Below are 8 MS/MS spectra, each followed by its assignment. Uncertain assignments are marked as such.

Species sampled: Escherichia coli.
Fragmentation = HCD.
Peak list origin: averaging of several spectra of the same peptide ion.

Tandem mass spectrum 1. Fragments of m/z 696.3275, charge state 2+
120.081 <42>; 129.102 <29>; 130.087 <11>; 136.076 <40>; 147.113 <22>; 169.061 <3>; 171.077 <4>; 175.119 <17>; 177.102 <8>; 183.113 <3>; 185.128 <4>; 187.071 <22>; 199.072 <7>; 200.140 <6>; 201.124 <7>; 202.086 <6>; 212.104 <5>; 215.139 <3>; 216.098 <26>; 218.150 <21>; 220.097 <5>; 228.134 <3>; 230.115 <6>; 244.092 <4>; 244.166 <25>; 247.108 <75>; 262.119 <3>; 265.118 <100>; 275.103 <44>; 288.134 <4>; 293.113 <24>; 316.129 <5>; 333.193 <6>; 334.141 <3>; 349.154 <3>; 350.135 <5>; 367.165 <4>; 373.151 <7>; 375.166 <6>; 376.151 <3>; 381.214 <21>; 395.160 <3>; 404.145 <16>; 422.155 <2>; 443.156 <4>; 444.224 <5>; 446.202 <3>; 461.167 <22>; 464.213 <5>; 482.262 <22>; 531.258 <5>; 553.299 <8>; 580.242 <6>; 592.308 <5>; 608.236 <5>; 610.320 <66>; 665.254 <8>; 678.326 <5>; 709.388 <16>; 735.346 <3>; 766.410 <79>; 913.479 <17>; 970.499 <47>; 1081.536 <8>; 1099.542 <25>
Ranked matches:
1. EYEGFGVGATYAK | 99%
Modified residues: none
Fragment assignments: 265.118 a2, 766.410 y8, 610.320 y6, 970.499 y10, 275.103 b2-H2O, 120.081 imm. F, 136.076 imm. Y, 129.102 y1-H2O, 1099.542 y11, 293.113 b2, 482.262 y4, 187.071 int(EG), 461.167 b4-H2O, 147.113 y1, 381.214 y3, 218.150 y2, 913.479 y9, 404.145 b3-H2O, 709.388 y7, 130.087 y1-NH3, 1081.536 y11-H2O, 553.299 y5, 665.254 b6-H2O, 201.124 y2-NH3, 200.140 y2-H2O, 230.115 int(GAT), 608.236 b5-H2O, 316.129 int(EGF-H2O), 592.308 y6-H2O, 212.104 int(GAT-H2O), 350.135 int(YEG), 334.141 int(EGF), 228.134 int(VGA), 262.119 int(GFG), 169.061 int(EG-H2O), 422.155 b3

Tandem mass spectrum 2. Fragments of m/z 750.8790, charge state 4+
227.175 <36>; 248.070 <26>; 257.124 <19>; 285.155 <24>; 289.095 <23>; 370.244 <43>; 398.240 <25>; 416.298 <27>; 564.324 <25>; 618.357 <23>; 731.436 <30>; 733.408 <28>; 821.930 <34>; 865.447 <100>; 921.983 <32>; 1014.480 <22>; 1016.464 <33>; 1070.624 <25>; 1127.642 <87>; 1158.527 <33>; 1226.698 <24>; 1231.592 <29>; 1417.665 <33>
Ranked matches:
1. GGLGLAEDTSDAAISC(cam)QQVGPIELSDRIK | 90%
Modified residues: carbamidomethylation on C16
Fragment assignments: 865.447 y15^2, 1127.642 y10, 370.244 a5, 821.930 y14^2, 1158.527 b13, 921.983 y16^2, 731.436 y6, 733.408 y13-NH3^2, 416.298 y3, 248.070 int(SC(cam)), 398.240 b5, 564.324 y10^2, 1070.624 y9, 1226.698 y11, 285.155 b4, 289.095 int(C(cam)Q), 618.357 y5, 257.124 int(QQ)

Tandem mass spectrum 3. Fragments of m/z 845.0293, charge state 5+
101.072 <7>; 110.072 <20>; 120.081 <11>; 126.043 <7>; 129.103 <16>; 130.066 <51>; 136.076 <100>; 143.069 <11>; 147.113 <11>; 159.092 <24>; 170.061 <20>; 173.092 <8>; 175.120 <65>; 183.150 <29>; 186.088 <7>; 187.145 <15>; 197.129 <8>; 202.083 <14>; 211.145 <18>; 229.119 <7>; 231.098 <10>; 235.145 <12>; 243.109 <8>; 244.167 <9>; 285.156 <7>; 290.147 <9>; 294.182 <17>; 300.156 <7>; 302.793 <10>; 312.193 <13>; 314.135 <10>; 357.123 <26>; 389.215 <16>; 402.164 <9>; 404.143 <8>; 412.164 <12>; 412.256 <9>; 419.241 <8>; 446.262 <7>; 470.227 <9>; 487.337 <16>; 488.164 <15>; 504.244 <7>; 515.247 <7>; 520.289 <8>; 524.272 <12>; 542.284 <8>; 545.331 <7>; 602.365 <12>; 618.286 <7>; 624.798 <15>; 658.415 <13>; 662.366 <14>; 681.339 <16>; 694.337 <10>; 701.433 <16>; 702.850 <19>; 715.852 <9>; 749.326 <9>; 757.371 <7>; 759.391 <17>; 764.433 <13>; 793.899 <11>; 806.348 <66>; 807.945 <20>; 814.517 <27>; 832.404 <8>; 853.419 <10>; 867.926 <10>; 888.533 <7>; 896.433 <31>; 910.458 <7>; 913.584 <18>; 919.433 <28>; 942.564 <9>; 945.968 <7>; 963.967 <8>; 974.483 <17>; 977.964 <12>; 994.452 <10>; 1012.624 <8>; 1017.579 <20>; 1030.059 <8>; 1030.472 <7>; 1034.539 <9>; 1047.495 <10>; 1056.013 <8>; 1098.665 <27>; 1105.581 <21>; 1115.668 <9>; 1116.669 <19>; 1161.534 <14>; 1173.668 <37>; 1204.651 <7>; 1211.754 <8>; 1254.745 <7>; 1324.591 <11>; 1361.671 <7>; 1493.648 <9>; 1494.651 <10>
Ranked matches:
1. GGTLGSLGGFSVTNNTQLGLTFTYM(ox)ATDNIGVELLAATPFR | 60%
Fragment assignments: 136.076 imm. Y, 175.120 y1, 1173.668 y11, 1017.579 y9, 662.366 y6, 120.081 imm. F, 402.164 int(ATDN), 412.256 int(QLGL), 520.289 y4, 419.241 y3, 888.533 y8, 285.156 int(NIG), 101.072 imm. Q

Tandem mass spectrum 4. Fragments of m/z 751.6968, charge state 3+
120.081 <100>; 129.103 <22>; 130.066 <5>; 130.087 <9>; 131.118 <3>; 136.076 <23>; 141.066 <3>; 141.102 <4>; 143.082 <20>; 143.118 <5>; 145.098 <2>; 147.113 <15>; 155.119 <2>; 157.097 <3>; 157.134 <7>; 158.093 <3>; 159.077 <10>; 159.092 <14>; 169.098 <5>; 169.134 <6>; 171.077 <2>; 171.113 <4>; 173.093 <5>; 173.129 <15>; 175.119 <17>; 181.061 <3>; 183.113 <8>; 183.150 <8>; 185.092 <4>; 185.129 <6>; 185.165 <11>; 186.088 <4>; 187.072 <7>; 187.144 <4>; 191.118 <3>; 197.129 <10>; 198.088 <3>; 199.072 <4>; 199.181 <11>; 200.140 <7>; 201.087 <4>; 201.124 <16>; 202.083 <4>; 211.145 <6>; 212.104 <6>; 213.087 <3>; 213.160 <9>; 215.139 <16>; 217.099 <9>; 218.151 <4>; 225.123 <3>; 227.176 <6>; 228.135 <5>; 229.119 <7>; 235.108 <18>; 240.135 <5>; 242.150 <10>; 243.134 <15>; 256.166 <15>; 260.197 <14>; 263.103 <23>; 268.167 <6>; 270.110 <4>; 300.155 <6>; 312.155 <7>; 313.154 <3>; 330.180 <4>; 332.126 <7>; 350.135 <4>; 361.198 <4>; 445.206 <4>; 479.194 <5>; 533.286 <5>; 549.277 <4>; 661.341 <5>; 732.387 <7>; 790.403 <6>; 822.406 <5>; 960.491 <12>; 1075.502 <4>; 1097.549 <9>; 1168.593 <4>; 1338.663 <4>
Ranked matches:
1. FDFSILQSM(ox)AHDLAQTAWR | 98%
Modified residues: oxidation on M9
Fragment assignments: 120.081 imm. F, 263.103 b2, 235.108 a2, 175.119 y1, 159.092 imm. W, 960.491 y8, 1097.549 y9, 732.387 y6, 332.126 int(DFS-H2O), 790.403 y14-CH4SO^2, 300.155 int(DLA), 479.194 b4-H2O, 822.406 y14^2, 661.341 y5, 533.286 y4, 549.277 y9^2, 361.198 y2, 1338.663 y12-CH4SO, 1168.593 y10, 350.135 int(DFS), 158.093 y1-NH3

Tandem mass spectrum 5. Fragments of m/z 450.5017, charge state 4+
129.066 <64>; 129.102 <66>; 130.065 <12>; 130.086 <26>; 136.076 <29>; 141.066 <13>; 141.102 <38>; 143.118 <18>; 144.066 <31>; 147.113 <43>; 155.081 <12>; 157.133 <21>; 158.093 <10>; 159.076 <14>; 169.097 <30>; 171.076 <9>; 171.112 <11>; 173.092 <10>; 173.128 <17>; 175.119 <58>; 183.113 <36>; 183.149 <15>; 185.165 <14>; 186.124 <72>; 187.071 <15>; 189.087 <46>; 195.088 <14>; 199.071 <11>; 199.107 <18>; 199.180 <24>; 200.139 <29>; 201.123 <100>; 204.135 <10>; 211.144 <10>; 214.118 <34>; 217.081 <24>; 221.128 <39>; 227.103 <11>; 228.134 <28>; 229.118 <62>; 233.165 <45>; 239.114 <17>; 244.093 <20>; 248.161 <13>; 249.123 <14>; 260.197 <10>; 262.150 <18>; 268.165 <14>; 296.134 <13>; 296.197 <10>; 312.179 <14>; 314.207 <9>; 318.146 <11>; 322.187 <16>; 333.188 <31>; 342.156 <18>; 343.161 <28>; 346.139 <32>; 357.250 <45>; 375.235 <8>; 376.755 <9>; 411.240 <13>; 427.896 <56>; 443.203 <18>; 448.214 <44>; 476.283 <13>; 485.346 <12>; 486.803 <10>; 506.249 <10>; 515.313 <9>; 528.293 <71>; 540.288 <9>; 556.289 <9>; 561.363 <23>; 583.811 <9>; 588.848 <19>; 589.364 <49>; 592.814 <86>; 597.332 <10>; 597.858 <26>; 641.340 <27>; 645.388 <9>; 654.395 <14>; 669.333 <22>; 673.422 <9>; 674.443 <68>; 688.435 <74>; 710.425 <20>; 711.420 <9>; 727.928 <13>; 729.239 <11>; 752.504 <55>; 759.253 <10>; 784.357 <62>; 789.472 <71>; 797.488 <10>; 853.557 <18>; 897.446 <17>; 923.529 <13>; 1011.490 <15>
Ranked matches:
1. GADTFIFGHTPAVKPLK | 99%
Modified residues: none
Fragment assignments: 129.102 y1-H2O, 129.066 b2, 752.504 y7, 357.250 y3, 147.113 y1, 597.858 y11^2, 130.086 y1-NH3, 244.093 b3, 588.848 y11-H2O^2, 853.557 y8, 654.395 y12^2, 727.928 y13^2, 485.346 y4, 260.197 y2, 486.803 y9-H2O^2, 376.755 y7^2, 645.388 y12-H2O^2, 515.313 y10-H2O^2

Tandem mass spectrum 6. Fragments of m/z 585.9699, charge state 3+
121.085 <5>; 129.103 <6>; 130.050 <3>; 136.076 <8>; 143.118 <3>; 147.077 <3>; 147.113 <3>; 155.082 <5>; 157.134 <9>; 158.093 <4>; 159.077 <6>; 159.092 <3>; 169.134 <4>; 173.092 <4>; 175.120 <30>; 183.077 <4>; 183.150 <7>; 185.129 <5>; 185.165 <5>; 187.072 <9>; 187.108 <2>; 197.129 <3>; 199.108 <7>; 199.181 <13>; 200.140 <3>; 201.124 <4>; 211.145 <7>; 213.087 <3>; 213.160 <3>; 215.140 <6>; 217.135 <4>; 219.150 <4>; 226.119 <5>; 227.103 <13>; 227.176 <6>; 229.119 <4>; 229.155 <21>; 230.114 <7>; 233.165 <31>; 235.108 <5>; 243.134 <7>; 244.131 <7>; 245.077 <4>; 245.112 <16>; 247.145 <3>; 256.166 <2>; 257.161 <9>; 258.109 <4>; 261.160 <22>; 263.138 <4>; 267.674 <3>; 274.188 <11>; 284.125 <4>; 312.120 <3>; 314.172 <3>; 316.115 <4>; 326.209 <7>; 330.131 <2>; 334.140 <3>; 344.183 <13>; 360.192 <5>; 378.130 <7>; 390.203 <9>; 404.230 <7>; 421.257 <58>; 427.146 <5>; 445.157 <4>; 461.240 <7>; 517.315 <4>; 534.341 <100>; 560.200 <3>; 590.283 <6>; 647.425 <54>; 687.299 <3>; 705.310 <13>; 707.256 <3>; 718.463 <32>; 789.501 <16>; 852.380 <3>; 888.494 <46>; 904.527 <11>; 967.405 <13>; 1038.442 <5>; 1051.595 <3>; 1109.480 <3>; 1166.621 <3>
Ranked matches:
1. FLEAEDFDAAIIFVR | 99%
Modified residues: none
Fragment assignments: 534.341 y4, 421.257 y3, 647.425 y5, 718.463 y6, 233.165 a2, 175.120 y1, 261.160 b2, 789.501 y7, 705.310 b6, 967.405 b8, 199.181 int(II-CO), 904.527 y8, 274.188 y2, 187.072 int(DA), 390.203 b3, 257.161 y2-NH3, 157.134 int(AI-CO), 404.230 y3-NH3, 461.240 b4, 378.130 int(DFD), 243.134 int(LE), 227.176 int(II), 590.283 b5, 215.140 int(LE-CO), 159.077 int(DA-CO), 1038.442 b9, 185.129 int(AI), 445.157 int(EAED), 219.150 int(FV-CO), 245.077 int(ED), 316.115 int(AED), 158.093 y1-NH3, 258.109 int(DAA), 517.315 y4-NH3, 247.145 int(FV), 312.120 int(EAE-H2O), 687.299 b6-H2O, 314.172 int(LEA), 334.140 int(FDA), 267.674 y4^2, 852.380 b7, 1109.480 b10, 1166.621 y10, 1051.595 y9, 330.131 int(EAE), 256.166 int(AAI)

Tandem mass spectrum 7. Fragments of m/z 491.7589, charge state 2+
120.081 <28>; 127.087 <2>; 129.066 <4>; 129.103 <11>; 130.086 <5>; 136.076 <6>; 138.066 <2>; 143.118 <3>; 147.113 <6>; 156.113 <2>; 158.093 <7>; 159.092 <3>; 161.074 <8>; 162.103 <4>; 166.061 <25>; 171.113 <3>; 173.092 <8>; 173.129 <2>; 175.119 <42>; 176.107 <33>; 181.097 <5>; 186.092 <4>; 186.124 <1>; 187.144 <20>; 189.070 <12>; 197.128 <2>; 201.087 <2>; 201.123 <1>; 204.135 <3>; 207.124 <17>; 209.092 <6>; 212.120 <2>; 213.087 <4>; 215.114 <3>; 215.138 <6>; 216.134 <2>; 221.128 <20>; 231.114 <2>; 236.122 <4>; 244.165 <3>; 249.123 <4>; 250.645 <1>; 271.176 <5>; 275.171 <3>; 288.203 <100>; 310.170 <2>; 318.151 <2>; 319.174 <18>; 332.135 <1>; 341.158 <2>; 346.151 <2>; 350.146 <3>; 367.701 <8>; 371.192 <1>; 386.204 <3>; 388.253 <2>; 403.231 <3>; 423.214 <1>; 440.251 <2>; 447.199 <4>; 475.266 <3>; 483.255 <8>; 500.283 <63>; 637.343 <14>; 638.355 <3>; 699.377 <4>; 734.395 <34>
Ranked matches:
1. FTPHPDLR | 99%
Modified residues: none
Fragment assignments: 288.203 y2, 500.283 y4, 175.119 y1, 734.395 y6, 120.081 imm. F, 221.128 a2, 319.174 y5^2, 637.343 y5, 367.701 y6^2, 158.093 y1-NH3, 271.176 y2-NH3, 447.199 int(PHPD), 213.087 int(PD), 249.123 b2, 403.231 y3, 638.355 y5 iso1, 386.204 y3-NH3, 350.146 int(HPD), 310.170 y5-H2O^2, 231.114 b2-H2O, 250.645 y4^2

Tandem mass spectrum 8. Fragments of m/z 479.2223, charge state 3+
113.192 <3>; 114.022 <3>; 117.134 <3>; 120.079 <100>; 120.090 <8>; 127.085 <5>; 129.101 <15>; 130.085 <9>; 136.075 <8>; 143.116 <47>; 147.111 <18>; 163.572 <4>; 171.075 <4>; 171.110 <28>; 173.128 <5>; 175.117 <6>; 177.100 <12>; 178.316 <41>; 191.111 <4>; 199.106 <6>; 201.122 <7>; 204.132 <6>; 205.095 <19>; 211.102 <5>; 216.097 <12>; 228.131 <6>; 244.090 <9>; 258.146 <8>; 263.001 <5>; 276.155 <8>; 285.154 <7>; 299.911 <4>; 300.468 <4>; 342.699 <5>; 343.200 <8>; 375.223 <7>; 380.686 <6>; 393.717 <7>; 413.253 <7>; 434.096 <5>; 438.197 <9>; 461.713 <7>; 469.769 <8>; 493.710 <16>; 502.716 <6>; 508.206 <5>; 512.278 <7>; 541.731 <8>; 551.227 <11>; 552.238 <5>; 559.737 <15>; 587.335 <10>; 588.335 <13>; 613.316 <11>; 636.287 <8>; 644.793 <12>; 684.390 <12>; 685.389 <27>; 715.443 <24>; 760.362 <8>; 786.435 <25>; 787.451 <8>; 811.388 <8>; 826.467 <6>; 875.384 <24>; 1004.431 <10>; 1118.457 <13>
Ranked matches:
1. FGINEN(deam)M(ox)THVEK | 99%
Modified residues: deamidation on N6 and oxidation on M7
Fragment assignments: 120.079 imm. F, 143.116 int(GI-CO), 171.110 int(GI), 875.384 y7, 205.095 b2, 147.111 y1, 493.710 y8-H2O^2, 559.737 y9^2, 129.101 y1-H2O, 1118.457 y9, 177.100 a2, 644.793 y11^2, 216.097 int(NE-CO), 613.316 y5, 551.227 y9-NH3^2, 1004.431 y8, 130.085 y1-NH3, 244.090 int(NE), 438.197 y7^2, 760.362 y6, 811.388 y7-CH4SO, 258.146 y2-H2O, 276.155 y2, 636.287 b11-H2O^2, 285.154 int(GIN), 375.223 y3, 512.278 y4, 380.686 y6^2, 502.716 y8^2, 228.131 int(IN)